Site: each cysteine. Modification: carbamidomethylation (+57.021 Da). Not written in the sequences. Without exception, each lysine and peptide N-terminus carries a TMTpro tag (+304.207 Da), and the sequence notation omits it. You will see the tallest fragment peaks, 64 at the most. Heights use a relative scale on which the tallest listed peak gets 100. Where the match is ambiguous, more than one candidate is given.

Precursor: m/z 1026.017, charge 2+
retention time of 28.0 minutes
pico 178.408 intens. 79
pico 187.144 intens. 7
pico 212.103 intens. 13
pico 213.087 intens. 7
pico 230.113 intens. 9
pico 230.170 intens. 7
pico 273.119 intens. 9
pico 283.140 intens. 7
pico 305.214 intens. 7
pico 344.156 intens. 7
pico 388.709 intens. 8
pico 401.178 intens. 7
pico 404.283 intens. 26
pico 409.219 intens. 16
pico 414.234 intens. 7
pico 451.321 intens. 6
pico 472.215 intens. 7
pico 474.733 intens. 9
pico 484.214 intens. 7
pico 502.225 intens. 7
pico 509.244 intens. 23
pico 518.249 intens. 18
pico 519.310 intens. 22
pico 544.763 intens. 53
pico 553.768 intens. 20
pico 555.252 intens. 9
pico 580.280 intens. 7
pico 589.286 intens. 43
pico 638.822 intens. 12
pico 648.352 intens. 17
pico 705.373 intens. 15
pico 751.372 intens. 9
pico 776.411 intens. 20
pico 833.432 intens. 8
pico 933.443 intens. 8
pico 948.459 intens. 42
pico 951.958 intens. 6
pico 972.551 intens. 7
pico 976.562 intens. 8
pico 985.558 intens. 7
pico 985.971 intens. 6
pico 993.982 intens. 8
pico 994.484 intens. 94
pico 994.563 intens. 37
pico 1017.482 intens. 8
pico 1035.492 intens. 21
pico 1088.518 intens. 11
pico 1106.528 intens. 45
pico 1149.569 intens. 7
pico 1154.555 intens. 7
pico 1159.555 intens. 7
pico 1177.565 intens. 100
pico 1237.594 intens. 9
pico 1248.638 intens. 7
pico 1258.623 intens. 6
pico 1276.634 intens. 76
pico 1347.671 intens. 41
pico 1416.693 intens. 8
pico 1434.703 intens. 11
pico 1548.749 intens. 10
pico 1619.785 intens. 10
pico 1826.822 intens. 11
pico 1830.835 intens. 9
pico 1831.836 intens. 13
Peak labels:
- b1, 404.28
- b2, 519.31
- b3, 648.35
- b4, 705.37
- b5, 776.41
- b6, 833.43
- b7, 948.46
- b8, 1035.49
- b9, 1106.53
- b10, 1177.57
- b11, 1276.63
- b12, 1347.67
- b13, 1434.70
- b15, 1548.75
- b16, 1619.79
- y4-H2O, 414.23
- b9-H2O, 1088.52
- b10-H2O, 1159.56
- b11-H2O, 1258.62
- b13-H2O, 1416.69
- a10, 1149.57
- a11, 1248.64
- int. QT-H2O, 212.10
- int. QT, 230.11
- int. ASGG, 273.12
- tag ion, 305.21
Potential peptides:
  VDEGAGDSAAVASGGAQTLA (confidence 99%)
PTMs: only the fixed ones
Chemical formula: C78[13C]7H140N22[15N]2O34
Calculated mass: 2050.0139 Da
Explained intensity: 48%
Bonds covered: 15 of 19
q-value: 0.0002
Species: Homo sapiens
Specificity: one end was not made by the enzyme
Order not fixed by the main ion series: Q17-A20

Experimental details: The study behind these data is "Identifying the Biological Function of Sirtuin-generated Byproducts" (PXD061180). The sample was sourced from Homo sapiens. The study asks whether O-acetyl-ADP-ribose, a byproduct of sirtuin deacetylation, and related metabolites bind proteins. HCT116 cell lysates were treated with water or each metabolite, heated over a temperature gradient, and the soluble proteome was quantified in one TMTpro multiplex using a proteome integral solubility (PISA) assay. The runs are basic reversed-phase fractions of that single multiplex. Conditions of this sample: strain: HCT116; material: cell lysate; extract: soluble fraction after 48-58 °C heat gradient; multiplexed treatments: water control, O-acetyl-ADP-ribose, ADP-ribose, nicotinamide, NAD, AMP (1 mM each). The peptides result from digestion with trypsin. These are HCD spectra acquired on Orbitrap Fusion Lumos.